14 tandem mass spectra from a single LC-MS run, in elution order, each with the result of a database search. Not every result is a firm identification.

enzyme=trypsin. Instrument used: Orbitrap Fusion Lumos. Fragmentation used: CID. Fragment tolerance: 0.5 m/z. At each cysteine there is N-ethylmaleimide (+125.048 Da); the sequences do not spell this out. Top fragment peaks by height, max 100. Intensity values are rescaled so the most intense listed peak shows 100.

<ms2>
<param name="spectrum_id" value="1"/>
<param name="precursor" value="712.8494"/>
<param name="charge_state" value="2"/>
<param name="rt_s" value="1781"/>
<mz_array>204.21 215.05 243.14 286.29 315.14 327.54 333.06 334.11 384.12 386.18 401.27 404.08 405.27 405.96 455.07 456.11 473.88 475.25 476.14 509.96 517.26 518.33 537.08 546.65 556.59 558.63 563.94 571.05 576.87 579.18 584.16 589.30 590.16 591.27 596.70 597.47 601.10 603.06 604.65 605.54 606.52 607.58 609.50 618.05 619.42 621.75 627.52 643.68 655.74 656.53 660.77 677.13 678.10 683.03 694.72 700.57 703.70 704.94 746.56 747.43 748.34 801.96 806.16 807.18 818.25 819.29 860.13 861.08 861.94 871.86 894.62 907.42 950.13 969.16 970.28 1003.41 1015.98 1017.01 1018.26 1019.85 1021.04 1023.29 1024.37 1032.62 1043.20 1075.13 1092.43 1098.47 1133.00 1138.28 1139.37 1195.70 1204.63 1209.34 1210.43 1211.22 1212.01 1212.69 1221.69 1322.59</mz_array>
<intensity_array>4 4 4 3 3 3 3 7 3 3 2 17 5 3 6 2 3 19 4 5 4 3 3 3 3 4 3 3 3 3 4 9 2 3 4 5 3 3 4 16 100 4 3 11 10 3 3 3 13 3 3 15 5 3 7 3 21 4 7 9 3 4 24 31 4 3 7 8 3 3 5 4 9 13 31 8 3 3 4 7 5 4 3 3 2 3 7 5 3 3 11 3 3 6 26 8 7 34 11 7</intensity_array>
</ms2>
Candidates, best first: {"TIADYNTQ[Deamidated]LEGAK": "60%", "TIADYN[Deamidated]TQLEGAK": "25%"}
Marked peaks for the first candidate: 1210.43 y11, 703.70 prec-H2O 2+, 404.08 y4, 605.54 y11 2+, 1139.37 y10, 747.43 y7, 1003.41 b9-H2O, 405.27 y4 iso1, 215.05 b2, 517.26 y5, 748.34 y7 iso1, 386.18 y4-H2O

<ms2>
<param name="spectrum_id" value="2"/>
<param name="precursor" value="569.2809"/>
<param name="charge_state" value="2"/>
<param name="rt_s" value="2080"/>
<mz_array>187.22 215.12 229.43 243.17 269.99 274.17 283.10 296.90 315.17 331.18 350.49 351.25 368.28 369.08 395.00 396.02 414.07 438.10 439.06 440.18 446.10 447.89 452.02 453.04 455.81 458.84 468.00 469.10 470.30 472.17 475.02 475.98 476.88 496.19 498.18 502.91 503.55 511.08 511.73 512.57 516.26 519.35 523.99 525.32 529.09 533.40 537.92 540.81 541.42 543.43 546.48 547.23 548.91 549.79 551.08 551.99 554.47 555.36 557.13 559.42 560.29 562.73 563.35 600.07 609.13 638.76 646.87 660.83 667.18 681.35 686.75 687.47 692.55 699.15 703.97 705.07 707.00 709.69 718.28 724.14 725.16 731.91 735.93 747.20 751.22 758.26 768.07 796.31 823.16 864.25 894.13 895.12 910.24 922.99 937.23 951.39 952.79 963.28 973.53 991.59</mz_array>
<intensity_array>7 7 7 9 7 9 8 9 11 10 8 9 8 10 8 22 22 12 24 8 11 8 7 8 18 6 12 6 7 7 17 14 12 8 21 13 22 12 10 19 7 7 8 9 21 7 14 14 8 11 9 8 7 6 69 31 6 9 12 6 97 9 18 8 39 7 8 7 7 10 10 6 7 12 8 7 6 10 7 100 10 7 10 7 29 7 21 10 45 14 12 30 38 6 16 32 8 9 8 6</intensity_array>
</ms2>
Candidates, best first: {"GGLSVDYN[Deamidated]GVR": "98%"}
Marked peaks: 724.14 y6, 560.29 prec-H2O 2+, 823.16 y7, 609.13 y5, 910.24 y8, 396.02 b5-H2O, 414.07 b5, 529.09 b6, 455.81 y8 2+, 540.81 y10 2+, 864.25 b9, 511.08 b6-H2O, 446.10 y4, 725.16 y6 iso1, 331.18 y3, 963.28 b10, 274.17 y2

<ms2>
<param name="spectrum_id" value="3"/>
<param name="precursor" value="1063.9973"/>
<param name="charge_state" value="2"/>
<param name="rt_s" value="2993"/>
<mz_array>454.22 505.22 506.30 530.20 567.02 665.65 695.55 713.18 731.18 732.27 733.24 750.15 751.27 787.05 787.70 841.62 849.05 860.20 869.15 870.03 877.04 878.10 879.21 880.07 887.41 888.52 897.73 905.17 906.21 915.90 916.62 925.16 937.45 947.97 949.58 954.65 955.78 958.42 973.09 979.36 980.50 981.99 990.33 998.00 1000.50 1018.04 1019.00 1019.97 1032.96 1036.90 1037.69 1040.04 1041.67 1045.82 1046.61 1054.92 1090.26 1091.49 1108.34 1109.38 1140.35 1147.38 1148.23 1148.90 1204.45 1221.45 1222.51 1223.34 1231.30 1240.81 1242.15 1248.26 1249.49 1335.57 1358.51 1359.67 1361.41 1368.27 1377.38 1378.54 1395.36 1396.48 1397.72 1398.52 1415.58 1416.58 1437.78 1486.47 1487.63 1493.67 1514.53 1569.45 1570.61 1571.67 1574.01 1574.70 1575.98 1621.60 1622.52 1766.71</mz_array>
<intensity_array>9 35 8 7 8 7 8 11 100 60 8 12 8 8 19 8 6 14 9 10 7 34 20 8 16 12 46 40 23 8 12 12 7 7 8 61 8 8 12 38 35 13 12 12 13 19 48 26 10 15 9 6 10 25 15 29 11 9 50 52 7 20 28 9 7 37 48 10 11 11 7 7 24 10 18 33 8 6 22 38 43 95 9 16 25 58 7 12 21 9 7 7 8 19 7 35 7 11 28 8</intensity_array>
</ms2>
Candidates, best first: {"SMNGYSAGHIETFPESGTIK via the M+1 peak": "99%"}
Marked peaks: 731.18 y7, 954.65 y18 2+, 732.27 y7 iso1, 1108.34 y10, 897.73 y17 2+, 1395.36 b13, 905.17 b9, 979.36 y9, 1221.45 y11, 505.22 y5, 878.10 y8, 1415.58 y13, 906.21 b9 iso1, 1377.38 b13-H2O, 879.21 y8 iso1, 1147.38 b11, 1358.51 y12, 1398.52 y13-NH3, 750.15 b8-H2O, 990.33 b19 2+ or a10, 1486.47 y14, 1621.60 b15, 1231.30 b12-NH3, 713.18 y7-H2O, 506.30 y5 iso1, 1248.26 b12, 1204.45 y11-NH3

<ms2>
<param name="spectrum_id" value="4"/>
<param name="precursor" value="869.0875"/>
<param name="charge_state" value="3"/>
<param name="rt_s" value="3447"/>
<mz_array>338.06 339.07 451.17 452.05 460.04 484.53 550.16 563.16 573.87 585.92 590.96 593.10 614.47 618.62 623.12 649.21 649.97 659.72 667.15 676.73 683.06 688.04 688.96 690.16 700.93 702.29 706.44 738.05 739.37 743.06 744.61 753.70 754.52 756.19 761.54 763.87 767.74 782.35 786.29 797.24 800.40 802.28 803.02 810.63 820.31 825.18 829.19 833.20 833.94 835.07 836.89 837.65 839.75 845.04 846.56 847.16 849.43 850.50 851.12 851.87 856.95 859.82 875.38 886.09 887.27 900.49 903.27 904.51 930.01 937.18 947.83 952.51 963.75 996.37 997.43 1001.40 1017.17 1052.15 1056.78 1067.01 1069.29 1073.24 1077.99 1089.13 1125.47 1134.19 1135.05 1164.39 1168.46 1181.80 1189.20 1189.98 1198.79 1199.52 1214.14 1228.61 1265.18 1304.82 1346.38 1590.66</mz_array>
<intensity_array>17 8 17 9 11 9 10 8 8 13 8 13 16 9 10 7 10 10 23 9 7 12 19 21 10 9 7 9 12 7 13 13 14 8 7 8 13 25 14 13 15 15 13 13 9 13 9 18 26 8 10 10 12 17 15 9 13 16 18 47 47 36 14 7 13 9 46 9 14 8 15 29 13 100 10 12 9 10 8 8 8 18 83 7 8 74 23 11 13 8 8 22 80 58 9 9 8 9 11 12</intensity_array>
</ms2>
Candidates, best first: {"AHELYSVSNVQYDSHGATADISLK": "99%"}
Marked peaks: 996.37 y19 2+, 1077.99 y20 2+, 1198.79 y22 2+, 1134.19 y21 2+, 856.95 b15-H2O 2+, 903.27 y17 2+, 859.82 y16 2+, 782.35 b7-H2O, 451.17 b4, 338.06 b3, 800.40 b7, 875.38 y9, 930.01 b17 2+, 887.27 b8, 803.02 y15 2+, 797.24 b14 2+, 1001.40 b9, 460.04 y13 3+ or y4, 1228.61 b11, 573.87 y16 3+, 1125.47 y21-H2O 2+

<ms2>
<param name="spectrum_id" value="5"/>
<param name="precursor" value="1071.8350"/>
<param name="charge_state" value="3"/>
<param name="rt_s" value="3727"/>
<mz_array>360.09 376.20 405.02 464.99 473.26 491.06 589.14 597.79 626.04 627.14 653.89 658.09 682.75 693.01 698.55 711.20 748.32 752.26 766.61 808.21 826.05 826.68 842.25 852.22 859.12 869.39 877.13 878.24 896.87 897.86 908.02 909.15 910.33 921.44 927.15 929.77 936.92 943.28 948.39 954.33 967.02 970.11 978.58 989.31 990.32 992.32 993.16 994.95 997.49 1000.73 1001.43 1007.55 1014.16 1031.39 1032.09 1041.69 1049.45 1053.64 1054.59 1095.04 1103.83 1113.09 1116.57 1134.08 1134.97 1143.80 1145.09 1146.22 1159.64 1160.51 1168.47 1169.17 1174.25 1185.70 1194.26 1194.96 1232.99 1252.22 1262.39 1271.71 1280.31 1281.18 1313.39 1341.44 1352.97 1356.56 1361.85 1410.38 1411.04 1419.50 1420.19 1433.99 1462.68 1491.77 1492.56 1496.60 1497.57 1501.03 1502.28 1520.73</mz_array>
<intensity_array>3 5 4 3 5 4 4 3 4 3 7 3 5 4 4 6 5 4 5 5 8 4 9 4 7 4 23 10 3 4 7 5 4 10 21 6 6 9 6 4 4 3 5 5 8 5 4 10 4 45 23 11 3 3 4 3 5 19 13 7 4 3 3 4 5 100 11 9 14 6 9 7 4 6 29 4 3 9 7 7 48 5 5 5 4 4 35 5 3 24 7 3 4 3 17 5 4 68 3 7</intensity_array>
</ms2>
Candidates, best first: {"IVYDYGDTPGMQRPVSGNSNALGSQSLDDR via the M+1 peak": "95%"}
Marked peaks: 1143.80 y22 2+, 1501.03 y28 2+, 1280.31 y25 2+, 1361.85 y26 2+, 1194.26 b11-H2O or y23 2+, 1419.50 y27 2+, 877.13 y8, 1001.43 y19 2+, 927.15 b8, 1159.64 b22-H2O 2+, 878.24 y8 iso1, 1168.47 b22 2+, 826.05 b7, 990.32 y9, 1262.39 y12, 936.92 y18 2+, 711.20 b6, 1496.60 b13, 1497.57 b13 iso1, 491.06 b4, 405.02 y3

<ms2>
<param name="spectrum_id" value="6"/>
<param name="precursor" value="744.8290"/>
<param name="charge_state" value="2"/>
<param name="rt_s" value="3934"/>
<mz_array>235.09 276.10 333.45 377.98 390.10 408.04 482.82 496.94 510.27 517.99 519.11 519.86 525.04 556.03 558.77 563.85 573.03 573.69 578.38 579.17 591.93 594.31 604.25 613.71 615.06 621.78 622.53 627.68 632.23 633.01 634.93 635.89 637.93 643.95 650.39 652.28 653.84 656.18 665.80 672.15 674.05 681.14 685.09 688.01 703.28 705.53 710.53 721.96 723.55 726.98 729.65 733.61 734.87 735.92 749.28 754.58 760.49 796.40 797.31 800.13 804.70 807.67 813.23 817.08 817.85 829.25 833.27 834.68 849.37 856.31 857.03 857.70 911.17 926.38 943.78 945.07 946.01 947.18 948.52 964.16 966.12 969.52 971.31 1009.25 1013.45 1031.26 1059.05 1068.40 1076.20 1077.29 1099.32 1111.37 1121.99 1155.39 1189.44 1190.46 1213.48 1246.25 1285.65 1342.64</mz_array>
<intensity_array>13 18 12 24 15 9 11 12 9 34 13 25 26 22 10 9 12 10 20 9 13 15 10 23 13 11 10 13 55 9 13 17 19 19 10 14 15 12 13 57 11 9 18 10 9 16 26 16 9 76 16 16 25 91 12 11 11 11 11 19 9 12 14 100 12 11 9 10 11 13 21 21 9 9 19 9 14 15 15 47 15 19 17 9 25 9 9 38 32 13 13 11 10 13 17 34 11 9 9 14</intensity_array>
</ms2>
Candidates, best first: {"DFN[Deamidated]FFGQNQNTR": "98%"}
Marked peaks: 817.08 y7, 735.92 prec-H2O 2+, 672.15 b5, 632.23 y5, 964.16 y8, 517.99 y4, 525.04 b4, 377.98 b3, 276.10 y2, 971.31 b8, 390.10 y3, 1099.32 b9, 235.09 a2, 519.11 y4 iso1, 1111.37 y9, 1213.48 b10, 482.82 y8 2+

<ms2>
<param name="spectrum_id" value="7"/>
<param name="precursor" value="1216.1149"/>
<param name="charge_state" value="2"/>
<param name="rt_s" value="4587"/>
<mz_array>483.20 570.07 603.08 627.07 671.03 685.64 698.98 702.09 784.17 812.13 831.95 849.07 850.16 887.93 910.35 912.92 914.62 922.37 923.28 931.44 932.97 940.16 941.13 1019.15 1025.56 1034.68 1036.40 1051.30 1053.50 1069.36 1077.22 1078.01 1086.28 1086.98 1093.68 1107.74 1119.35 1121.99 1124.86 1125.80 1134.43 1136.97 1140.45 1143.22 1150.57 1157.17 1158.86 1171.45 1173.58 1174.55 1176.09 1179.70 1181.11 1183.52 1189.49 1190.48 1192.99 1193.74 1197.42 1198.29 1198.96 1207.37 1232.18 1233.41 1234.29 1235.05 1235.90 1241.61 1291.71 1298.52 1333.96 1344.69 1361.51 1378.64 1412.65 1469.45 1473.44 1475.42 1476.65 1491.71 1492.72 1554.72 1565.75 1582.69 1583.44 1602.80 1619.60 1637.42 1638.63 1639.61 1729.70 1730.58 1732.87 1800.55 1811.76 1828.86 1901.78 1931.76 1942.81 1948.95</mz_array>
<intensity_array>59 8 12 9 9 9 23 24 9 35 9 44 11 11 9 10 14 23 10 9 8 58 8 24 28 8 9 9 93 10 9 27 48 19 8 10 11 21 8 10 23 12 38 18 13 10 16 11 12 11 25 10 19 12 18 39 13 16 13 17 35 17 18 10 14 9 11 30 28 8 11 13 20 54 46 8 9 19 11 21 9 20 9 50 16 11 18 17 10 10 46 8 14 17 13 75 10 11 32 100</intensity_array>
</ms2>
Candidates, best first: {"NRPDSELQLSTGNGLFVNNDLK": "99%"}
Marked peaks: 1948.95 y18, 1053.50 b9, 1828.86 b17, 483.20 b4, 940.16 b8, 1378.64 y13, 1582.69 b15, 1412.65 b13, 1729.70 b16, 849.07 y7, 1190.48 y11, 1140.45 b10, 812.13 b7, 1942.81 b18, 1241.61 b11, 1291.71 y12, 1025.56 a9, 702.09 y6, 922.37 b8-H2O, 1491.71 y14, 1619.60 y15, 1732.87 y16, 1811.76 b17-NH3, 603.08 y5, 850.16 y7 iso1, 1492.72 y14 iso1, 784.17 a7, 931.44 y17 2+, 1036.40 b9-NH3, 1469.45 b14, 570.07 b5, 1730.58 b16 iso1, 941.13 b8 iso1, 1298.52 b12

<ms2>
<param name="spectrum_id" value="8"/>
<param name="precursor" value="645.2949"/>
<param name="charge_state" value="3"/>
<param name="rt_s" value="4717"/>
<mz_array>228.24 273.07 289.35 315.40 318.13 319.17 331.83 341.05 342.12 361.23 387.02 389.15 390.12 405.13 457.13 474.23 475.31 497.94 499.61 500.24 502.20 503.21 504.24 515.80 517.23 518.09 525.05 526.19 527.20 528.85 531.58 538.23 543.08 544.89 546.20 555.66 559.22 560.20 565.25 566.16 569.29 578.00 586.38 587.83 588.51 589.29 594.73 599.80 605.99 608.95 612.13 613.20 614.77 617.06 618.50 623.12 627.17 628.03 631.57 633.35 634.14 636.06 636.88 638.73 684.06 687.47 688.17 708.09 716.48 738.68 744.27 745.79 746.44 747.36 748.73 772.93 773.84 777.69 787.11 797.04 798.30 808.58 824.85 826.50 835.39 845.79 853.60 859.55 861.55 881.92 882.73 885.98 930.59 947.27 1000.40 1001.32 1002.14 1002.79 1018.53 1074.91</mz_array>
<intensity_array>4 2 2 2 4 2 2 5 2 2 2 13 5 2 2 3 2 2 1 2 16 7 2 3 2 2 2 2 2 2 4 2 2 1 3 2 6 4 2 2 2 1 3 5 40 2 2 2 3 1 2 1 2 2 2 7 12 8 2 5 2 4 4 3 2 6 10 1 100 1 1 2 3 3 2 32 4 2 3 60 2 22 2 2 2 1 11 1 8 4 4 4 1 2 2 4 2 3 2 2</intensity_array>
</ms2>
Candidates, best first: {"GLFAIGECNFSDHGANR via the M+1 peak": "99%"}
Marked peaks: 716.48 y12 2+, 588.51 y15 3+, 772.93 y13 2+, 808.58 y14 2+, 502.20 b5, 389.15 b4, 688.17 b7 or y11 2+, 503.21 b5 iso1, 559.22 b6, 881.92 y15 2+, 318.13 b3

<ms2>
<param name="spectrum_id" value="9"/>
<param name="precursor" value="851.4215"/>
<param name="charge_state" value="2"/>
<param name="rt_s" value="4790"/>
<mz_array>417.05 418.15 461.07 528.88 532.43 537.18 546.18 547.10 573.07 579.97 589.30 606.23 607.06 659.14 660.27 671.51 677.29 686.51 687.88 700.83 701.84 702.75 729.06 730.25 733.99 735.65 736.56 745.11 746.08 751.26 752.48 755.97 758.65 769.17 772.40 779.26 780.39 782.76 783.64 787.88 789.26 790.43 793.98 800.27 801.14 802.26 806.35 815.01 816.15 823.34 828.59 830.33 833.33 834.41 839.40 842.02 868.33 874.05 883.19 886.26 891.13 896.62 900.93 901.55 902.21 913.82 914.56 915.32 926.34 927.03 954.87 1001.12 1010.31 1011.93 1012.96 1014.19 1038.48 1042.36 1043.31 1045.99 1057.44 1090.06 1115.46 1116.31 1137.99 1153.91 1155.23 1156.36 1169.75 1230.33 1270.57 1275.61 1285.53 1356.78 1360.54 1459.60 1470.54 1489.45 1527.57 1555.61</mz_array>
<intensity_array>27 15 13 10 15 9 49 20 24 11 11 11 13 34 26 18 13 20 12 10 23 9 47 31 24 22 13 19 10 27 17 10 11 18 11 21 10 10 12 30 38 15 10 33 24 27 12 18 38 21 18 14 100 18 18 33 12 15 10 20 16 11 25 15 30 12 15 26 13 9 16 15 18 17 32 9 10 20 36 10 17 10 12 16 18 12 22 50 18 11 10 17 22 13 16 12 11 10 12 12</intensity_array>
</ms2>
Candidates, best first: {"LEVEDDVLEIEAN[Deamidated]GR": "65%", "LEVEDDVLEIEANGR via the M+1 peak": "20%"}
Marked peaks for the first candidate: 789.26 y7, 842.02 prec-H2O 2+, 800.27 b7, 902.21 y8, 1042.36 b9, 1360.54 y12, 1116.31 y10, 790.43 y7 iso1, 1459.60 y13, 1527.57 b14, 1470.54 b13

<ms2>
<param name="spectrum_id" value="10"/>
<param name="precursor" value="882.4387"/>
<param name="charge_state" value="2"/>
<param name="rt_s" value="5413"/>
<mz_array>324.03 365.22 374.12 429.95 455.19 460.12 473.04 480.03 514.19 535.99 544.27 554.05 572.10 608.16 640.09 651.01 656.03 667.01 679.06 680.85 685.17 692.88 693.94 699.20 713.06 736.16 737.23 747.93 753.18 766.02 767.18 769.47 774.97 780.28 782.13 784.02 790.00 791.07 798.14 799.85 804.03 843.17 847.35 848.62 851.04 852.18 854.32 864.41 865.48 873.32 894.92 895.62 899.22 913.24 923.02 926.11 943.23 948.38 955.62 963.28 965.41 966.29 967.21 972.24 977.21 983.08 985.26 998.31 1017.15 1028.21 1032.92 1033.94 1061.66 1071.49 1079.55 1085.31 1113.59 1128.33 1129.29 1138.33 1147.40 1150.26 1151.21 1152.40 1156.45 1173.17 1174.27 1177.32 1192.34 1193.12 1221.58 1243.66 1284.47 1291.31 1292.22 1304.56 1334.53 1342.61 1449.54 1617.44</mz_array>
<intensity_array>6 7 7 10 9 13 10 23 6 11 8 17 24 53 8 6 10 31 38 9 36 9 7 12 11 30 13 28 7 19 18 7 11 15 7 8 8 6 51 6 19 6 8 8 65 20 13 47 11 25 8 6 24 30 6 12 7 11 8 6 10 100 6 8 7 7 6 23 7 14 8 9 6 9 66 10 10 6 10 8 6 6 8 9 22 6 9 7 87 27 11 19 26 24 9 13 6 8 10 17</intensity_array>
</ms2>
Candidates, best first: {"TEELVLLDN[Deamidated]GAGADAFK": "95%"}
Marked peaks: 966.29 y10, 1192.34 y12, 1079.55 y11, 851.04 y9, 608.16 y6, 798.14 b7, 679.06 y7, 685.17 b6, 667.01 b6-H2O, 913.24 b8, 736.16 y8, 1284.47 b13, 873.32 prec-H2O 2+, 1291.31 y13, 572.10 b5, 480.03 y4, 1156.45 b11, 852.18 y9 iso1, 554.05 b5-H2O, 1617.44 b16, 780.28 b7-H2O, 1028.21 b9, 737.23 y8 iso1, 1085.31 b10, 473.04 b4, 455.19 b4-H2O, 1292.22 y13 iso1, 1138.33 b11-H2O, 544.27 a5, 365.22 y3, 1128.33 a11, 967.21 y10 iso1

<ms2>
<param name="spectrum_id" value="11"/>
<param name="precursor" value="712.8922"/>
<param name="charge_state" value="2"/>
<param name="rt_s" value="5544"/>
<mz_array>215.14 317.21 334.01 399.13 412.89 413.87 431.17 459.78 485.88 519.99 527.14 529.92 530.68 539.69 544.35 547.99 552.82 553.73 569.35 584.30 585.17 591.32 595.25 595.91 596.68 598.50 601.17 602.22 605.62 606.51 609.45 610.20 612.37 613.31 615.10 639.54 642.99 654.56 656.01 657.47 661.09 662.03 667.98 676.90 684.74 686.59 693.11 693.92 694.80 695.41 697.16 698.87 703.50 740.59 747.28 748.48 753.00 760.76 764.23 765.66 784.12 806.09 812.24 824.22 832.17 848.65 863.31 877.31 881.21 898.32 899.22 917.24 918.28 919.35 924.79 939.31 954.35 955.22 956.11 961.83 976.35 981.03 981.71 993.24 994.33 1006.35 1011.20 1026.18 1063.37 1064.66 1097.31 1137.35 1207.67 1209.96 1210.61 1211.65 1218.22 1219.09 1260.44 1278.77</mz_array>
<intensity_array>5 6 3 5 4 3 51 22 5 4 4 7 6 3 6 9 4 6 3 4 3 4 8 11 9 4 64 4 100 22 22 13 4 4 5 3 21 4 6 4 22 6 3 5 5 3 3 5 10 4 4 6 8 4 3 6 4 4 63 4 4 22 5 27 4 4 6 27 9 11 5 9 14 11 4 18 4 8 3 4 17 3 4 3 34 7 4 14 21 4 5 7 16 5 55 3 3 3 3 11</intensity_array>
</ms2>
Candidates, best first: {"TIFGELYGINVAK": "99%"}
Marked peaks: 605.62 y11 2+, 601.17 y6, 764.23 y7, 1210.61 y11, 431.17 y4, 994.33 b9, 877.31 y8, 824.22 b7, 661.09 b6, 1063.37 y10, 976.35 b9-H2O, 881.21 b8, 547.99 b5, 1006.35 y9, 662.03 b6 iso1, 863.31 b8-H2O, 527.14 y5-NH3, 602.22 y6 iso1, 747.28 y7-NH3, 1260.44 b12-H2O, 334.01 a3, 1211.65 y11 iso1

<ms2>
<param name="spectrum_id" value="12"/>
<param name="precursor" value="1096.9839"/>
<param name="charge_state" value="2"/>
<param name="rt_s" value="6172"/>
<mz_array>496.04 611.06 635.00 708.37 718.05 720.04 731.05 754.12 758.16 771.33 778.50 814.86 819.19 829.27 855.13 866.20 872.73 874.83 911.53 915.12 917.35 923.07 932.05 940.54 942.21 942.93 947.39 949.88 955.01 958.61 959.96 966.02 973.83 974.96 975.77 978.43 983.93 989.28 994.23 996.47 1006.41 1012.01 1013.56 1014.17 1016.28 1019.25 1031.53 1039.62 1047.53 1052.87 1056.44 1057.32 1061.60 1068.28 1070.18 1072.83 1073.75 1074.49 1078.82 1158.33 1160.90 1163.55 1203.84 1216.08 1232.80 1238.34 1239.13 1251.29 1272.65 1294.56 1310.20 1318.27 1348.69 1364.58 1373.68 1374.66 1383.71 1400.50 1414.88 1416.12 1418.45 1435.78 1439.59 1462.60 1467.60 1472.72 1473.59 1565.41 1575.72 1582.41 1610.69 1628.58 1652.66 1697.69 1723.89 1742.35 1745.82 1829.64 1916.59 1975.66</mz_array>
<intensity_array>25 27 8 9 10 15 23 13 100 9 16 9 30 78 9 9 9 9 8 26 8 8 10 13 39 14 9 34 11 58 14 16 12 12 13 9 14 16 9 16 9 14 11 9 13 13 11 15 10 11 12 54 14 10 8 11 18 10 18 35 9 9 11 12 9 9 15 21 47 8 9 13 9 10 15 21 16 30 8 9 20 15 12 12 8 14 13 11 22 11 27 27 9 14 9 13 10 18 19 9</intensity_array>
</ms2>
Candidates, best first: {"YISSNCQNTDLAFDFMAK": "99%"}
Marked peaks: 758.16 y6, 829.27 y7, 958.61 y16 2+, 1057.32 y9, 1272.65 y11, 942.21 y8, 1158.33 y10, 949.88 y16-H2O 2+, 1400.50 y12, 611.06 y5, 1628.58 y13, 496.04 y4, 1251.29 b10, 1418.45 b12-NH3, 1916.59 y16, 1829.64 y15, 1582.41 b13, 1975.66 b16, 814.86 y13 2+

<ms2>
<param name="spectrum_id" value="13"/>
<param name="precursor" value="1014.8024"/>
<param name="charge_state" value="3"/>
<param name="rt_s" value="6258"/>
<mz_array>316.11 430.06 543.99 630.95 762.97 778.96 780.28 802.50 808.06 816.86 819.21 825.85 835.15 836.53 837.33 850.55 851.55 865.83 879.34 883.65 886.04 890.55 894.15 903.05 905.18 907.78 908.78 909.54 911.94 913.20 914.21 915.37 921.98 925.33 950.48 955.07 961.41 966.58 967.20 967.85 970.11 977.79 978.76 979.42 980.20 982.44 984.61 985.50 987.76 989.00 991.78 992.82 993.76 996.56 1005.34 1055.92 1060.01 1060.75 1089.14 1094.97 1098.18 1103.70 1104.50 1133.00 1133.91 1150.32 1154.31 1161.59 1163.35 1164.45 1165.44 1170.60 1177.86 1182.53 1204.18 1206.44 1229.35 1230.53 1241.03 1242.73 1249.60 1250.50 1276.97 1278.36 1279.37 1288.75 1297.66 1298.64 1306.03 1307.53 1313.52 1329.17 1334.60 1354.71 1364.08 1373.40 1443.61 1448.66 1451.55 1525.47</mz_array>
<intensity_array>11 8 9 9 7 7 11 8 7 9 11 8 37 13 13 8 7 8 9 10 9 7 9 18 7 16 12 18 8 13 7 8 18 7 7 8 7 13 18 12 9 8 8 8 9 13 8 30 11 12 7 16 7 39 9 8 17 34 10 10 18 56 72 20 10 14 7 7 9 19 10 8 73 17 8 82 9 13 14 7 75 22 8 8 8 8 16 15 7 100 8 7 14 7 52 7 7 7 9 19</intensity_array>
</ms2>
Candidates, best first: {"SCIDSGFSSVM[Oxidation]IDGSHLPYEEN[Deamidated]VALTK via the M+1 peak": "80%", "SCIDSGFSSVM[Oxidation]IDGSHLPYEENVALTK via the M+2 peak": "10%"}
Marked peaks for the first candidate: 1307.53 y24 2+, 1206.44 y22 2+, 1249.60 y23 2+, 1177.86 y21 2+, 1104.50 y20 2+, 1364.08 y25 2+, 835.15 b7, 1060.75 y19 2+, 985.50 y26 3+, 1164.45 y10, 909.54 y25 3+, 967.20 y17 2+, 316.11 b2 or b5 2+, 780.28 y14 2+, 987.76 b18 2+, 1165.44 y10 iso1, 543.99 b4, 894.15 y16 2+ or a8, 630.95 b5

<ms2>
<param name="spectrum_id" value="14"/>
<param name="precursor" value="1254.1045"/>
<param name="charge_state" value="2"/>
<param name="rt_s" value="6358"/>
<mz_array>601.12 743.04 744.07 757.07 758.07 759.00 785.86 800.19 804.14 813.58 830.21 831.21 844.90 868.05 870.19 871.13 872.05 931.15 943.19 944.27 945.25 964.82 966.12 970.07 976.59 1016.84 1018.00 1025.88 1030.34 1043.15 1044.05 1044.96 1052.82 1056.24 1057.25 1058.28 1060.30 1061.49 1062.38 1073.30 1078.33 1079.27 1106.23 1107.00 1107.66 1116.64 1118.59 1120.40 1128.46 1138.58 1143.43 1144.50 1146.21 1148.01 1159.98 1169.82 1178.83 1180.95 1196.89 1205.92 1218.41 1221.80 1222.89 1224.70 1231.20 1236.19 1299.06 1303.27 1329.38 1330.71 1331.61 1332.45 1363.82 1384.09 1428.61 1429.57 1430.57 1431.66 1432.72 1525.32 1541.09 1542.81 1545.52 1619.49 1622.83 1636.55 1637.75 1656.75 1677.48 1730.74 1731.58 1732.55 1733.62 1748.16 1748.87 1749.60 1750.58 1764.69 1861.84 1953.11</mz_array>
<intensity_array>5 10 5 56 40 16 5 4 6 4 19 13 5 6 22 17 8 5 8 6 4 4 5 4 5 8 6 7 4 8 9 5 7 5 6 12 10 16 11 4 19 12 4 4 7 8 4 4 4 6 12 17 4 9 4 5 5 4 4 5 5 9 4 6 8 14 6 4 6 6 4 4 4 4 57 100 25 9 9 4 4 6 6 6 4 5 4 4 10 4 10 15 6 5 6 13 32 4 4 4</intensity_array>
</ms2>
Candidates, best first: {"IYTNCMNLPPQYISPEGVVDK via the M+1 peak": "25%", "IYTNCMN[Deamidated]LPPQYISPEGVVDK": "10%", "IYTNCMNLPPQ[Deamidated]YISPEGVVDK": "5%"}
Marked peaks for the first candidate: 1428.61 y13, 1078.33 b8, 830.21 y8, 1061.49 b8-NH3, 1079.27 b8 iso1, 1062.38 b8-NH3 iso1, 743.04 y7, 1060.30 b8-H2O, 1545.52 b12-H2O, 744.07 y7 iso1